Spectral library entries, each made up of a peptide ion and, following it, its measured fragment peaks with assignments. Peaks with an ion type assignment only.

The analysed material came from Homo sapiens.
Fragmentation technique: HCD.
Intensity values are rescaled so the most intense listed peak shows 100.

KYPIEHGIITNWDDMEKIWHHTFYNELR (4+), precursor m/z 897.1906
104.05 = 16 imm. M
110.07 = 54 imm. H
120.08 = 34 imm. F
136.08 = 60 imm. Y
159.09 = 44 imm. W
175.12 = 31 y1+
274.16 = 16 b2-H2O+
275.14 = 13 b2-NH3+
288.20 = 46 y2+
292.17 = 36 b2+
526.30 = 14 b9++
540.27 = 19 y8++
694.35 = 14 y5+
822.43 = 15 y12++
841.42 = 28 y6+
892.94 = 23 precursor-NH3++++
942.47 = 51 y7+
952.47 = 22 y14++
1009.99 = 26 y15++
1067.49 = 37 y16++
1079.53 = 43 y8+
1098.87 = 39 y26+++
1099.20 = 100 y26+++ 13C
1160.54 = 20 y17++
1216.59 = 26 y9+
1268.08 = 21 y19++
1402.67 = 31 y10+
Confidence in the match: 99%

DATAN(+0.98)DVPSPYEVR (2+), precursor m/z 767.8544
136.08 = 2 imm. Y
145.10 = 2 int. AT-CO
155.08 = 2 int. AT-H2O
159.08 = 7 a2+
173.09 = 3 int. AT
175.12 = 9 y1+
187.07 = 13 b2+
270.11 = 25 b3-H2O+
274.19 = 7 y2+
288.12 = 15 b3+
302.10 = 8 int. AN(+0.98)D
330.13 = 2 int. N(+0.98)DV
341.14 = 16 b4-H2O+
359.16 = 3 b4+
403.15 = 6 int. TAN(+0.98)D
424.22 = 2 y7++
589.21 = 2 b6+
663.34 = 7 y5+
670.26 = 6 b7-H2O+
830.41 = 2 y7-NH3+
847.43 = 100 y7+
946.50 = 27 y8+
1061.52 = 8 y9+
1159.53 = 2 y10-NH3+
1176.55 = 33 y10+
1247.59 = 12 y11+
Confidence in the match: 99%